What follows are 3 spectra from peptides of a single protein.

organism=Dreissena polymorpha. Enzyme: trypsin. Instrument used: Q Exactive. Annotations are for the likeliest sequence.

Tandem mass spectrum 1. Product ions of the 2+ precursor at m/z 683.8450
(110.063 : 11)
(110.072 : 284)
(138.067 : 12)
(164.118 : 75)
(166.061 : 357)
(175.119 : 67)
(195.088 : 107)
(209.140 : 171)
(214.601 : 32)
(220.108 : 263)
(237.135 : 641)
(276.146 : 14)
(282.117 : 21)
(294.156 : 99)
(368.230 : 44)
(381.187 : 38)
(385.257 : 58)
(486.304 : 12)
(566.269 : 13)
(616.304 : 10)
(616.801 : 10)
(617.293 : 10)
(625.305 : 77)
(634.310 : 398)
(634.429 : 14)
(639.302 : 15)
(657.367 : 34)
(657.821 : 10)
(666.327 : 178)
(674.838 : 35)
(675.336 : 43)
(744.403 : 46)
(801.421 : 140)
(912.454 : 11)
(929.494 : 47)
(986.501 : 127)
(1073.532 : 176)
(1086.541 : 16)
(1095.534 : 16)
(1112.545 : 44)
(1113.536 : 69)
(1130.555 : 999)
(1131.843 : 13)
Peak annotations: imm. H at 110.072 | y1 at 175.119 | int HG at 195.088 | a2 at 209.140 | b2 at 237.135 | b3-H2O at 276.146 | int HGS at 282.117 | b3 at 294.156 | y3-NH3 at 368.230 | b4 at 381.187 | y3 at 385.257 | y4 at 486.304 | b6 at 566.269 | y13-H2O^2 at 625.305 | y13^2 at 634.310 | y6 at 657.367 | precursor-H2O^2 at 674.838 | precursor-NH3^2 at 675.336 | y7 at 744.403 | y8 at 801.421 | y9-NH3 at 912.454 | y10 at 986.501 | y11 at 1073.532 | y12-H2O at 1112.545 | y12-NH3 at 1113.536 | y12 at 1130.555
Assignment: VHGSGQGSGNTPIR
Estimated probability: 0.99

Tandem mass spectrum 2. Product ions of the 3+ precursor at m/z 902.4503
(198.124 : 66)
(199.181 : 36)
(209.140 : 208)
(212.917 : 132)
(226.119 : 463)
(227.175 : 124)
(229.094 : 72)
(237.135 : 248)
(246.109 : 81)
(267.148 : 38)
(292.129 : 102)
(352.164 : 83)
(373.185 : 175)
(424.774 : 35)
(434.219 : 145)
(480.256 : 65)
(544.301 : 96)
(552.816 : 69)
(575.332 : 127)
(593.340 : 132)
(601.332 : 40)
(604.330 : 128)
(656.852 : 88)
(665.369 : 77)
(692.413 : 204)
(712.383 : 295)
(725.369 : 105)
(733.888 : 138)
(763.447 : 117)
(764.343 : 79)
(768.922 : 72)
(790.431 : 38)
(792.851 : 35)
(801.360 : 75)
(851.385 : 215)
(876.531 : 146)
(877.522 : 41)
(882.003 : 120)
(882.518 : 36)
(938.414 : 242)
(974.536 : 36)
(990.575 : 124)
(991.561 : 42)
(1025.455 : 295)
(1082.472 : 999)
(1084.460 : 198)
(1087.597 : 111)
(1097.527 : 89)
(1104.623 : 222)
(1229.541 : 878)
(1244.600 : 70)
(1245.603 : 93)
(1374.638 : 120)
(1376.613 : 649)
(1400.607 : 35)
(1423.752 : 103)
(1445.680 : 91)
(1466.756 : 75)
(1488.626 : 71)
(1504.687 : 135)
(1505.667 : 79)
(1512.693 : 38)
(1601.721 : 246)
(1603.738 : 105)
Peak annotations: int PQ-CO at 198.124 | a2 at 209.140 | int PQ at 226.119 | int NN at 229.094 | b2 at 237.135 | int FGS at 292.129 | b3 at 352.164 | int PQF at 373.185 | y3 at 434.219 | b4 at 480.256 | b10-NH3^2 at 544.301 | b10^2 at 552.816 | b5-H2O at 575.332 | b5 at 593.340 | b11^2 at 601.332 | y5 at 604.330 | b12-NH3^2 at 656.852 | b12^2 at 665.369 | b6 at 692.413 | b7 at 763.447 | y6 at 764.343 | y14-NH3^2 at 792.851 | y14^2 at 801.360 | y7 at 851.385 | b8 at 876.531 | y8 at 938.414 | b9 at 990.575 | y9 at 1025.455 | y10 at 1082.472 | b10-NH3 at 1087.597 | b10 at 1104.623 | y11 at 1229.541 | y12 at 1376.613 | y13 at 1504.687 | y14 at 1601.721
Assignment: HVDKLVALNNPQFFGSSSC[Carbamidomethyl]GLC[Carbamidomethyl]VR
Estimated probability: 0.99

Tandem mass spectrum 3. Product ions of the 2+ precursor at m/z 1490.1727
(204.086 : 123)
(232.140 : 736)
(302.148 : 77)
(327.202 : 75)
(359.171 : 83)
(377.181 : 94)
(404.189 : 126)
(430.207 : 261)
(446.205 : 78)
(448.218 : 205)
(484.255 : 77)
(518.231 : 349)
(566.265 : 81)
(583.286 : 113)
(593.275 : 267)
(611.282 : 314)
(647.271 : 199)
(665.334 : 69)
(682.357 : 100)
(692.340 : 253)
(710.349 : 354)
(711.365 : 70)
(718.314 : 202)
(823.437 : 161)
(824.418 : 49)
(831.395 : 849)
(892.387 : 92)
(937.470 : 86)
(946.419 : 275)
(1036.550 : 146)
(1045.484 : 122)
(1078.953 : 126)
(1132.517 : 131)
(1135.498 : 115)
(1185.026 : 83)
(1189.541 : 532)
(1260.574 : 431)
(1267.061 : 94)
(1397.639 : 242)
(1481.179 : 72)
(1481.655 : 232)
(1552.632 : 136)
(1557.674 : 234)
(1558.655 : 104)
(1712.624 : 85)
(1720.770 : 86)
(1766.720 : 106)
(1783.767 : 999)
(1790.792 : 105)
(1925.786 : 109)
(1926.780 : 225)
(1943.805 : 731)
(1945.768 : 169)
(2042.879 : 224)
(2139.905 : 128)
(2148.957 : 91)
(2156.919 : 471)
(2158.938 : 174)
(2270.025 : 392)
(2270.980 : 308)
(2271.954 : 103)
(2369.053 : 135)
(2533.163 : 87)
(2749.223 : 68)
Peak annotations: y2 at 232.140 | int VIN at 327.202 | b4-H2O at 359.171 | b4 at 377.181 | y4 at 404.189 | b5-H2O at 430.207 | b5 at 448.218 | y5 at 518.231 | a6 at 583.286 | b6-H2O at 593.275 | b6 at 611.282 | y6 at 647.271 | a7 at 682.357 | b7-H2O at 692.340 | b7 at 710.349 | y7 at 718.314 | b8 at 823.437 | y8 at 831.395 | y17^2 at 892.387 | b9 at 937.470 | y9 at 946.419 | b10 at 1036.550 | y10 at 1045.484 | y20^2 at 1078.953 | y11 at 1132.517 | y21^2 at 1135.498 | y22^2 at 1185.026 | y12 at 1189.541 | y13 at 1260.574 | y14 at 1397.639 | precursor-H2O^2 at 1481.179 | precursor-NH3^2 at 1481.655 | y15 at 1557.674 | y17-NH3 at 1766.720 | y17 at 1783.767 | b16 at 1790.792 | y18-H2O at 1925.786 | y18-NH3 at 1926.780 | y18 at 1943.805 | y19 at 2042.879 | y20-NH3 at 2139.905 | b20 at 2148.957 | y20 at 2156.919 | y21 at 2270.025 | y22 at 2369.053
Assignment: GAFTAYVINVC[Carbamidomethyl]PEC[Carbamidomethyl]HAGSVDLAENGDGR
Estimated probability: 0.99

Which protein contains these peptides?
Uncharacterized protein (DPMN_131114, A0A9D4H414).

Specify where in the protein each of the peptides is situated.
HVDKLVALNNPQFFGSSSCGLCVR (61-84), VHGSGQGSGNTPIR (85-98), GAFTAYVINVCPECHAGSVDLAENGDGR (99-126).

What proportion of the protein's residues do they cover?
covered=66; length=248 residues; coverage=27%